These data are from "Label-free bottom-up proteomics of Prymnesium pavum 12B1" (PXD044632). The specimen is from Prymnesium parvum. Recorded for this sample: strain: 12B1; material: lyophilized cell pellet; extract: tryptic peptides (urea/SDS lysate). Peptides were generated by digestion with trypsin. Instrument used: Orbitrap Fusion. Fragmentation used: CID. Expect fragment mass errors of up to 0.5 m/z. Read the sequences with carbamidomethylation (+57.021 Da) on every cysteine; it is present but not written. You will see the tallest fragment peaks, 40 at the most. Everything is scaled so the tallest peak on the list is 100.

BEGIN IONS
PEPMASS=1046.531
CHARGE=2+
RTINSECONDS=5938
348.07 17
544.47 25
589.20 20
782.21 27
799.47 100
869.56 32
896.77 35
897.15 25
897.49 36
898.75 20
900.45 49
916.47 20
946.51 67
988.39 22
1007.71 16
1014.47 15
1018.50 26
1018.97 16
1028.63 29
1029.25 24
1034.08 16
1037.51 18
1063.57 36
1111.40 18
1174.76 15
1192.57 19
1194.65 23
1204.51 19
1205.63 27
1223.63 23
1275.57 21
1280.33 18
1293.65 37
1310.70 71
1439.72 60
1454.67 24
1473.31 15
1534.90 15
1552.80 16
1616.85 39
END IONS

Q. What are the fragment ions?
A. {"y8": 799.47, "y12": 1310.70, "y17^2+": 946.51, "y13": 1439.72, "y9": 900.45, "b14": 1616.85, "b11": 1293.65, "y10": 1063.57, "b8": 869.56, "y11-H2O": 1205.63, "y11": 1223.63, "b11-H2O": 1275.57, "b10": 1192.57, "parent-H2O^2+": 1037.51, "y4": 348.07, "y14": 1552.80}

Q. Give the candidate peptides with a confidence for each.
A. LSPELLESCYTPIIQSGGK (confidence 99%)

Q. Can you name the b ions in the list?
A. b8, b10, b11 and b14.

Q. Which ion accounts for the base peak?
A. The ion y8 accounts for m/z 799.47: the last 8 residues (PIIQSGGK), charge 1+.

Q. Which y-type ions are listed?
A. y4, y8, y9, y10, y11, y12, y13, y14 and y17.